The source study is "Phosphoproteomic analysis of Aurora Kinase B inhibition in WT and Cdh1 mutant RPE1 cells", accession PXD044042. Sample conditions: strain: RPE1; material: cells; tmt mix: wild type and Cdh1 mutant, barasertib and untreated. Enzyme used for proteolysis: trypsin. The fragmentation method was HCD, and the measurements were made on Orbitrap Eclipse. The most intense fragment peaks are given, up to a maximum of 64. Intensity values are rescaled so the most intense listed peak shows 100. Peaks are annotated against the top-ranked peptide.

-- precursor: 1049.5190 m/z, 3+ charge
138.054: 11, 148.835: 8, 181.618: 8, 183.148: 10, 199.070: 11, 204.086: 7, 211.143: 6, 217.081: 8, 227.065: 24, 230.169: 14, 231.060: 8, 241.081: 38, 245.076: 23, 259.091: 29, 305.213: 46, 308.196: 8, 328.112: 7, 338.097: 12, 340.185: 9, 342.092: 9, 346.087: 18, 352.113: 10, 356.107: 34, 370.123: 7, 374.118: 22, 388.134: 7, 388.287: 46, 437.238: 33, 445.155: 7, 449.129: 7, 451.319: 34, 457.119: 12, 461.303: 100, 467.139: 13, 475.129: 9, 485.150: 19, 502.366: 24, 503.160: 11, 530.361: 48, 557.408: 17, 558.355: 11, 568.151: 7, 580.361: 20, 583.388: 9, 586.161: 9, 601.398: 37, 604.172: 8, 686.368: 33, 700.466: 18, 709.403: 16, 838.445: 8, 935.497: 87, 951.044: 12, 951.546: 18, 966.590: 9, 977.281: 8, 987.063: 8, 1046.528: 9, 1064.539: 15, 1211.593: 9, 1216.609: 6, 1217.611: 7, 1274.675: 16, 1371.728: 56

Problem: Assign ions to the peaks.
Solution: 451.319 = y1 | 580.361 = y2 | 709.403 = y3 | 838.445 = y4 | 935.497 = y5 | 1064.539 = y6 | 1274.675 = y8 | 1371.728 = y9 | 686.368 = y9 2+ | 951.044 = y11 2+ | 245.076 = b2 | 374.118 = b3 | 503.160 = b4 | 977.281 = b8 | 1046.528 = y6-H2O | 227.065 = b2-H2O | 356.107 = b3-H2O | 485.150 = b4-H2O | 217.081 = a2 | 308.196 = internal PPI | 340.185 = internal PIE | 346.087 = internal DDD | 370.123 = internal EEE-H2O | 388.134 = internal EEE | 437.238 = internal PPIE | 445.155 = internal DDDV | 475.129 = internal EDDD | 601.398 = internal APK[+304.2071] | 700.466 = internal VAPK[+304.2071] | 966.590 = internal PK[+304.2071]PPIE | 305.213 = cleaved tag | 951.546 = y11 2+ iso1

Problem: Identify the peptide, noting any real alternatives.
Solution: EDEEEDDDVVAPK[+304.2071]PPIEPEEEK[+304.2071] [99%]

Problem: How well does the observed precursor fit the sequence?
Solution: Error +0.9 ppm vs. calculated m/z 1049.5181.